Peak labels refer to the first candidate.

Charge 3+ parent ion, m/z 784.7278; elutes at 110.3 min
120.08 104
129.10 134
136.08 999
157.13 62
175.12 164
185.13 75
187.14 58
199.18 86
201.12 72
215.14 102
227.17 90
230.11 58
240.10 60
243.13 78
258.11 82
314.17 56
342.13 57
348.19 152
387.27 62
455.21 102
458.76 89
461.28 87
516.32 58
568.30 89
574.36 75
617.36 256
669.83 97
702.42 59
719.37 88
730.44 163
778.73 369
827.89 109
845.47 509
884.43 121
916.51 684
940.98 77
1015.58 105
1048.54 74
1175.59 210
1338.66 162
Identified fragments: y13++ = 827.89, y14++ +L = 884.43, y15++ +L = 940.98, b2 +QE = 258.11, y1-H2O = 129.10, b2-H2O = 240.10, b3-NH3 = 342.13, b4-NH3 = 455.21, b5-NH3 = 568.30, a2 = 230.11, prec-H2O+++ = 778.73, internal-LEA = 314.17, imm(Y) = 136.08
Call: QETLLLLEALEMYKDDWNK [60%] or other [40%]
Measured neutral mass: 2351.162 Da

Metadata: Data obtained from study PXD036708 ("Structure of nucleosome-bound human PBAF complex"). Derived from Homo sapiens. Recorded for this sample: strain: Expi293F; material: purified recombinant PBAF complex bound to acetylated nucleosome; treatment: DSS cross-linking with ADP-BeF3. The proteins had been digested by trypsin. Data were collected with HCD fragmentation on Q Exactive.